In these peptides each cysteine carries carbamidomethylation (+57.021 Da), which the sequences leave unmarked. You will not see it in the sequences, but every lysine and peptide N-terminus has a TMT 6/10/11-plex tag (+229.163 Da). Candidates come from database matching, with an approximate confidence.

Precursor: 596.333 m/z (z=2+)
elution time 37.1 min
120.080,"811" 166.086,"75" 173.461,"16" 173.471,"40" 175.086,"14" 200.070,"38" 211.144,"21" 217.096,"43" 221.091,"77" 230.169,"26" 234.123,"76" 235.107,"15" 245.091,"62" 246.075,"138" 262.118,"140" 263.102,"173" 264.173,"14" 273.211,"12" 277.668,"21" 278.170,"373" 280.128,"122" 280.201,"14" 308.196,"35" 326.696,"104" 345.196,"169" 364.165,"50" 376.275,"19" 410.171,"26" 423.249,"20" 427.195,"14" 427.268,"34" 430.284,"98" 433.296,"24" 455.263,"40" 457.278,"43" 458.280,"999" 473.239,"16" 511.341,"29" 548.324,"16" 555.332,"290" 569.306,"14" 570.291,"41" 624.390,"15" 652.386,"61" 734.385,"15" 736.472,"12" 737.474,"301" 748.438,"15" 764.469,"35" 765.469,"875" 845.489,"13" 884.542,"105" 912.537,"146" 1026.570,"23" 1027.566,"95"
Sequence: DLPPLFNF - 99%
Explained intensity: 75%; Backbone bonds with an ion: 7 of 7; Protein: Glycogen synthase kinase 3-like protein (CTHT_0061960, G0SE04); Measured neutral mass: 1190.651 Da; Cleavage: one end was not made by the enzyme
Explained peaks:
| m/z | ion |
|---|---|
| 120.080 | imm. F |
| 166.086 | y1 |
| 211.144 | internal LP |
| 230.169 | cleaved tag |
| 262.118 | y2-H2O |
| 263.102 | y2-NH3 |
| 280.128 | y2 |
| 308.196 | internal LPP |
| 345.196 | b1 |
| 410.171 | y3-NH3 |
| 427.195 | y3 |
| 430.284 | a2 |
| 455.263 | internal PPLF |
| 458.280 | b2 |
| 555.332 | b3 |
| 569.306 | internal PPLFN |
| 624.390 | a4 |
| 652.386 | b4 |
| 734.385 | y6 |
| 737.474 | a5 |
| 765.469 | b5 |
| 884.542 | a6 |
| 912.537 | b6 |
| 1026.570 | b7 |

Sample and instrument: The sample is from Thermochaetoides thermophila. Recorded for this sample: strain: CGMCC 3.17990; material: mycelium; medium: CCM medium; time: 3 days growth; temperature: 30, 50 and 55 °C mixed in one TMT set; fraction: 11. Peptides were generated by digestion with trypsin. Precursors were fragmented using HCD; instrument: Q Exactive Plus.